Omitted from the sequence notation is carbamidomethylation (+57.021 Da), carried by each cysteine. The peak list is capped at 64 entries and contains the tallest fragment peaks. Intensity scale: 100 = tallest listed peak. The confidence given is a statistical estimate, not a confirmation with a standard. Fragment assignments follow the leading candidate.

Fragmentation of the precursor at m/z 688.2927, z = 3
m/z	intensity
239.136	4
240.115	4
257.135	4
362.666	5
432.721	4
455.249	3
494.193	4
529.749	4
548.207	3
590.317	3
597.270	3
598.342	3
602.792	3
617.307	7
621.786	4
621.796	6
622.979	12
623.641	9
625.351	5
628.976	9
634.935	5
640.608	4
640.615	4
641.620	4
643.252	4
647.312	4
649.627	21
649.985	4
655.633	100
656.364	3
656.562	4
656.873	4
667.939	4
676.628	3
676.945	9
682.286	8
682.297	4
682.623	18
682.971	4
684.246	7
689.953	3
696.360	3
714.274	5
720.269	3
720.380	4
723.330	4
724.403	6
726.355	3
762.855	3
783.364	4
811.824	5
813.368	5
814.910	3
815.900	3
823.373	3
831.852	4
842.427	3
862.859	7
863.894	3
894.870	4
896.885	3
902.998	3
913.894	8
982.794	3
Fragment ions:
455.249  b9 2+
494.193  y8 2+
529.749  b10-H2O 2+
621.786  b12-H3PO4 2+
625.351  y6-H3PO4
655.633  parent-H3PO4 3+
682.286  parent-H2O 3+
682.623  parent-NH3 3+
684.246  y11 2+
696.360  b7
723.330  y6
762.855  y14-H3PO4 2+
811.824  y14 2+
813.368  y15-H3PO4 2+
863.894  y16-H3PO4 2+
Top hit: THTTALAGRS(+79.97)PS(+79.97)PAS(+79.97)GRR 70%; or none of these 30%

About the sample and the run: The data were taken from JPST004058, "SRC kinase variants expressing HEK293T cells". In terms of species, the sample is from Homo sapiens. Experimental condition: strain: HEK293T; material: cell lysate; extract: TiO2 phosphopeptide enrichment. The peptides come from proteins digested with trypsin.